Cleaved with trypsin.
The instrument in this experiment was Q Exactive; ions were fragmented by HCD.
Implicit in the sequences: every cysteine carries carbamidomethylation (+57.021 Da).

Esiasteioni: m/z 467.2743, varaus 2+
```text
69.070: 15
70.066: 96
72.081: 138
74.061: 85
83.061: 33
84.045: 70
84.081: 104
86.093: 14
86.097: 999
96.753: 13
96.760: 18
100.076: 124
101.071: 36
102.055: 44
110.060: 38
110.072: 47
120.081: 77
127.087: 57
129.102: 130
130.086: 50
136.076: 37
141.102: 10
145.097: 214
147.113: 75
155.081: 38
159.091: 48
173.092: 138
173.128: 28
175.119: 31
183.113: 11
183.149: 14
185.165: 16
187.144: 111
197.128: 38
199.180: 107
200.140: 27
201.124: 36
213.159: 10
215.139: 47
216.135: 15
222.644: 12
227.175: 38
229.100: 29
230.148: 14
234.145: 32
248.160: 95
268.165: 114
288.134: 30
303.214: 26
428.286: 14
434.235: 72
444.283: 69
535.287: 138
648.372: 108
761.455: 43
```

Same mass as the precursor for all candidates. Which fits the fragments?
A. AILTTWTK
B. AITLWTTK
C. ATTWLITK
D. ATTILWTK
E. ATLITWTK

Option E. How many b and y ions does each candidate match? 4 for A, 4 for B, 4 for C, 5 for D and 7 for E.

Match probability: 99%
What each peak is:
* 74.061 = imm T
* 84.081 = imm K-NH3
* 86.097 = imm L/I
* 129.102 = y(1)-H2O
* 130.086 = y(1)-NH3
* 145.097 = a(2)
* 147.113 = y(1)
* 155.081 = b(2)-H2O
* 159.091 = imm W
* 173.092 = b(2)
* 187.144 = internal-TL-CO
* 197.128 = internal-TL-H2O
* 199.180 = internal-LI-CO
* 215.139 = internal-TL
* 227.175 = internal-LI
* 230.148 = y(2)-H2O
* 248.160 = y(2)
* 268.165 = b(3)-H2O
* 288.134 = internal-TW
* 434.235 = y(3)
* 535.287 = y(4)
* 648.372 = y(5)
* 761.455 = y(6)